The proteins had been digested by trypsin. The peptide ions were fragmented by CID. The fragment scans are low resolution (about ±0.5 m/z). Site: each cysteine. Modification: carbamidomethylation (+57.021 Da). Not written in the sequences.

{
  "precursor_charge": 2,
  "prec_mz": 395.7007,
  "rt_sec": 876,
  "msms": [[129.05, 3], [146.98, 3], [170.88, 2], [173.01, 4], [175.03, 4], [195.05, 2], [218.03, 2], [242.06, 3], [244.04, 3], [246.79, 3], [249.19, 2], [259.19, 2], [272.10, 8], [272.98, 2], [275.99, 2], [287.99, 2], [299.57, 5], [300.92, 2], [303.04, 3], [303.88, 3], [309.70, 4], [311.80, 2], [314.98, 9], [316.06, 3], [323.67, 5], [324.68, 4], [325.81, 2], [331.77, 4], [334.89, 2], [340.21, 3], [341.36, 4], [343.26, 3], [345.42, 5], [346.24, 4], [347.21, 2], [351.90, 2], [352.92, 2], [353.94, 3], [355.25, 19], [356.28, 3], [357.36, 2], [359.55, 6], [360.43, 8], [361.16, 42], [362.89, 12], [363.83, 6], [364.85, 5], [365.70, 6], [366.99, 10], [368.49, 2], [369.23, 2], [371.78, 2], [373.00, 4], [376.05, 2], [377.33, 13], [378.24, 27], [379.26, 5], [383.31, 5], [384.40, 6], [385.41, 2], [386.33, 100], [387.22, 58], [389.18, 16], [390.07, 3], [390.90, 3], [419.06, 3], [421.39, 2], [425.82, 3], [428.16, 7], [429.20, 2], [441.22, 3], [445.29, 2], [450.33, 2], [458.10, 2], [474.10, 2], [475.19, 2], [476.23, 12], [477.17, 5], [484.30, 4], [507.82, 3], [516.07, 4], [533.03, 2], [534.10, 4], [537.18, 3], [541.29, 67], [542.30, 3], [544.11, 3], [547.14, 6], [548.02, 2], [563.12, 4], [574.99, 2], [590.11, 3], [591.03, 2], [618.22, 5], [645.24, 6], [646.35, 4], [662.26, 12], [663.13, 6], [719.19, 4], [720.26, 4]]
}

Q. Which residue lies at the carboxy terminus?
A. K (lysine).

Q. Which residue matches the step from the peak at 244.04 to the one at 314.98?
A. A difference of 70.94 is observed; it matches alanine (A), residue mass 71.04.

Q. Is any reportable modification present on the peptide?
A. Nope.

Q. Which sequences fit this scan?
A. AGDALSEK (0.99)

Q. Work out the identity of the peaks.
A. parent-H2O²⁺ = 386.33 | y_3 = 362.89 | y_6 = 662.26 | y_4 = 476.23 | b_4 = 314.98 | b_5 = 428.16 | y_6 iso1 = 663.13 | y_4 iso1 = 477.17 | y_1 = 146.98 | b_3 = 244.04 | b_5 iso1 = 429.20